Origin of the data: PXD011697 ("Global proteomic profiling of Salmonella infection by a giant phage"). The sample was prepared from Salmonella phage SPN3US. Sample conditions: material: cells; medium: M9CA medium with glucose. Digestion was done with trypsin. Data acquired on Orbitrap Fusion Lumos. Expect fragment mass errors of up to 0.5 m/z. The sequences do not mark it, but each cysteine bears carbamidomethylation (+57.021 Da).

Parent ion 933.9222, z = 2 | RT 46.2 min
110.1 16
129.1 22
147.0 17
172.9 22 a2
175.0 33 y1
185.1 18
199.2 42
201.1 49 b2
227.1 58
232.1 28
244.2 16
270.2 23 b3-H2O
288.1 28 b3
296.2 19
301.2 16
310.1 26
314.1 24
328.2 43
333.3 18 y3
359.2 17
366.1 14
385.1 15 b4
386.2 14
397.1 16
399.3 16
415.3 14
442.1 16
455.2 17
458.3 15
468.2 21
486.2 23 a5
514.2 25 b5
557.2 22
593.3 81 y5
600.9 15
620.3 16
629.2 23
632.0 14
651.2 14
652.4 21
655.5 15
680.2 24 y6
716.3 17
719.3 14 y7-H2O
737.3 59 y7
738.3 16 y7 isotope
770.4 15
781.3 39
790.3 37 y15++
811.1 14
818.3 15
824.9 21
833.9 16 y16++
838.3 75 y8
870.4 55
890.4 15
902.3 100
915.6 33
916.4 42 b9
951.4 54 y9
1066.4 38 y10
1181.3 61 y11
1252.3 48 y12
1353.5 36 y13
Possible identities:
#1 AESPETADDLTGSPYGTR - firm
Modifications: none; Formula: C77H119N21O33; Theoretical neutral mass: 1865.8279 Da; Intensity explained: 46%; Bonds covered: 14 of 17; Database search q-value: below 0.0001; Measured neutral mass: 1865.830 Da